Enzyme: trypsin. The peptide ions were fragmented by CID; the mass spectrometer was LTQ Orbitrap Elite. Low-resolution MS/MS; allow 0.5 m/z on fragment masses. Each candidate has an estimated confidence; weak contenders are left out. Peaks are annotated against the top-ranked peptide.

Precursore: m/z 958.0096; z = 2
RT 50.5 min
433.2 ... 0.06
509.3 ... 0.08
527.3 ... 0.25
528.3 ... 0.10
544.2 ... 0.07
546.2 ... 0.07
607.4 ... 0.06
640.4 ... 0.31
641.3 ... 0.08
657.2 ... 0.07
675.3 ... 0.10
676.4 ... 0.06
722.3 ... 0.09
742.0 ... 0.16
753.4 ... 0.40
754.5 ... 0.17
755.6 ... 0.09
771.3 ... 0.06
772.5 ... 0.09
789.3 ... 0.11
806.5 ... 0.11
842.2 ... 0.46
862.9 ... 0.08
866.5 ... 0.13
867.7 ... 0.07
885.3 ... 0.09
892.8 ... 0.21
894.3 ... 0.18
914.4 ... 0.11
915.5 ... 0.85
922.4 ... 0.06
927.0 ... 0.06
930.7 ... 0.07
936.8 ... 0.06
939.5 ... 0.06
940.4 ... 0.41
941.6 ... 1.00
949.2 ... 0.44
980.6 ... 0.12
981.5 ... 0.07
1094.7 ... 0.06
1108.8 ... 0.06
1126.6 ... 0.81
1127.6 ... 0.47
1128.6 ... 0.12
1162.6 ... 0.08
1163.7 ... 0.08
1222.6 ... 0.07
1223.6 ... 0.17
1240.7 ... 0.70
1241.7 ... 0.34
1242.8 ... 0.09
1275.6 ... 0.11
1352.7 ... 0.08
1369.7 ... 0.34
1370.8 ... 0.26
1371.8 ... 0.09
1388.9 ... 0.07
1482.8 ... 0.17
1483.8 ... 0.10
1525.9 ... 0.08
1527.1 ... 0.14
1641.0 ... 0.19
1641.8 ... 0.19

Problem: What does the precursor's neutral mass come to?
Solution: The calculation (m/z − 1.00728) × 2 returns 1914.005 Da.

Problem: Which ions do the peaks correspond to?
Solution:
527.3,y4
640.4,y5 +L
753.4,y6 +L
866.5,y7 +I
1126.6,y9 +PY
1240.7,y10 +N
1369.7,y11 +E
1482.8,y12 +L
742.0,y12^2
806.5,y13^2 +E
842.2,y14^2 +A
433.2,b4
546.2,b5 +L
675.3,b6 +E
789.3,b7 +N
1162.6,b10 +PYI
1275.6,b11 +L
509.3,y4-H2O
1108.8,y9-H2O
1222.6,y10-H2O
1223.6,y10-NH3
1352.7,y11-NH3
657.2,b6-H2O
771.3,b7-H2O
949.2,parent-H2O^2
641.3,y5 isotope
754.5,y6 isotope
1127.6,y9 isotope
1241.7,y10 isotope
1370.8,y11 isotope
1483.8,y12 isotope

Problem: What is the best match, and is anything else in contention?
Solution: MTAELENPYILLHDKK [99%]